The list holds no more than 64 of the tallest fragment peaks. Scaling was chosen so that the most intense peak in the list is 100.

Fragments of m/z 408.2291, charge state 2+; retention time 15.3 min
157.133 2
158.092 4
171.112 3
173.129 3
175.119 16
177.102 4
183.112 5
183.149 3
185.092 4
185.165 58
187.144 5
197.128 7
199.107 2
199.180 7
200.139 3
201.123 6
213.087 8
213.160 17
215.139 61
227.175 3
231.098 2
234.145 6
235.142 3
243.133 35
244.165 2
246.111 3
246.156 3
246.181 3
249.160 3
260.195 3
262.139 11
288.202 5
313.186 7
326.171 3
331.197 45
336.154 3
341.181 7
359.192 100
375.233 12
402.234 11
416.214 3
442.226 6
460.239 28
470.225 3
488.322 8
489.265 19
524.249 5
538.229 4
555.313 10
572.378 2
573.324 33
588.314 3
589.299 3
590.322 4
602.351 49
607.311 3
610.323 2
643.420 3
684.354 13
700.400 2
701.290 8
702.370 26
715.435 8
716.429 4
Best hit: LEITPDK (secure, 98%)
Monoisotopic mass: 814.4436 Da
Cleavages seen: 5 of 6
Marked peaks:
157.133 2 n/a
158.092 4 n/a
171.112 3 int(TP-CO)
173.129 3 n/a
175.119 16 n/a
177.102 4 n/a
183.112 5 n/a
183.149 3 n/a
185.092 4 int(PD-CO)
185.165 58 n/a
187.144 5 n/a
197.128 7 n/a
199.107 2 int(TP)
199.180 7 n/a
200.139 3 n/a
201.123 6 n/a
213.087 8 int(PD)
213.160 17 n/a
215.139 61 a2
227.175 3 n/a
231.098 2 n/a
234.145 6 n/a
235.142 3 n/a
243.133 35 b2
244.165 2 n/a
246.111 3 n/a
246.156 3 n/a
246.181 3 n/a
249.160 3 n/a
260.195 3 n/a
262.139 11 y2
288.202 5 n/a
313.186 7 n/a
326.171 3 n/a
331.197 45 n/a
336.154 3 n/a
341.181 7 y3-H2O
359.192 100 y3
375.233 12 n/a
402.234 11 n/a
416.214 3 n/a
442.226 6 y4-H2O
460.239 28 y4
470.225 3 n/a
488.322 8 n/a
489.265 19 n/a
524.249 5 n/a
538.229 4 n/a
555.313 10 y5-H2O
572.378 2 n/a
573.324 33 y5
588.314 3 n/a
589.299 3 n/a
590.322 4 n/a
602.351 49 n/a
607.311 3 n/a
610.323 2 n/a
643.420 3 n/a
684.354 13 y6-H2O
700.400 2 n/a
701.290 8 n/a
702.370 26 y6
715.435 8 n/a
716.429 4 n/a

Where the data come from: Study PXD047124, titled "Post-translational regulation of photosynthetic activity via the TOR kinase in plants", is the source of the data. The sample was taken from Nicotiana benthamiana. Conditions of this sample: material: leaf; treatment: biotin labelling; time: 2 h; extract: streptavidin enrichment of biotinylated proteins. Enzymatic digestion was performed using trypsin. Acquisition details: instrument Q Exactive, fragmentation HCD.